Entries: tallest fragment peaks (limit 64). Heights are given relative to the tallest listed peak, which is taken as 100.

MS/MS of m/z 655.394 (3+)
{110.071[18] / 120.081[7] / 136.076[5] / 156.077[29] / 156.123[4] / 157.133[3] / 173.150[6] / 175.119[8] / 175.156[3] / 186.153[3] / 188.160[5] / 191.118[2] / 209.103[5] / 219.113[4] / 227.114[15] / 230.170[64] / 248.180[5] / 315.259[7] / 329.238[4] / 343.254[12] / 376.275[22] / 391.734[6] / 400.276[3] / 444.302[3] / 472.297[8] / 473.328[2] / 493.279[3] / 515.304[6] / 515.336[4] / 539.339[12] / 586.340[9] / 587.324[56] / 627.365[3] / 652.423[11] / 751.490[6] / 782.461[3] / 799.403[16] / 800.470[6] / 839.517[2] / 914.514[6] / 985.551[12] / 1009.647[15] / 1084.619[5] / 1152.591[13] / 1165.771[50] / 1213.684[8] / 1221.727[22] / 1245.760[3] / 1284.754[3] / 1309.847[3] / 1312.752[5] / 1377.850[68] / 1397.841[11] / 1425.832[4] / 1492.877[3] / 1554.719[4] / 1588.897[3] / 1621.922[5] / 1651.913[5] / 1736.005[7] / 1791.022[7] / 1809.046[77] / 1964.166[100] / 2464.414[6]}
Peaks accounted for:
376.275 → y1
539.339 → y2
652.423 → y3
751.490 → y4
1165.771 → y6
1377.850 → y8
1492.877 → y9
1621.922 → y10
343.254 → b1
472.297 → b2
587.324 → b3
799.403 → b5
1213.684 → b7
1312.752 → b8
1425.832 → b9
1588.897 → b10
315.259 → a1
444.302 → a2
1284.754 → a8
1397.841 → a9
1964.166 → parent
627.365 → int. PDGK[TMT6plex]
839.517 → int. PDGK[TMT6plex]VL
136.076 → imm Y
230.170 → tag ion
Proposed peptides: {"[TMT6plex]-LEDPDGK[TMT6plex]VLYK[TMT6plex]": "99%"}
PTMs: a TMT 6/10/11-plex tag on the N-terminus, a TMT 6/10/11-plex tag on K7 and a TMT 6/10/11-plex tag on K11
Elemental formula: C82[13C]12H153N16[15N]3O25
Intensity explained: 58%
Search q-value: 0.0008

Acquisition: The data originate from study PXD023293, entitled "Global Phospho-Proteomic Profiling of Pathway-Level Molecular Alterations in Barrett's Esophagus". The sample originates from Homo sapiens. Conditions of this sample: material: esophageal biopsy; multiplexed: Barrett's esophagus, paired adjacent normal and non-Barrett's control biopsies. Protein digestion was performed with trypsin. MS instrument: Q Exactive HF-X. These are deconvoluted peaks, so an ion of higher charge, the precursor included, can appear at its 1+ m/z.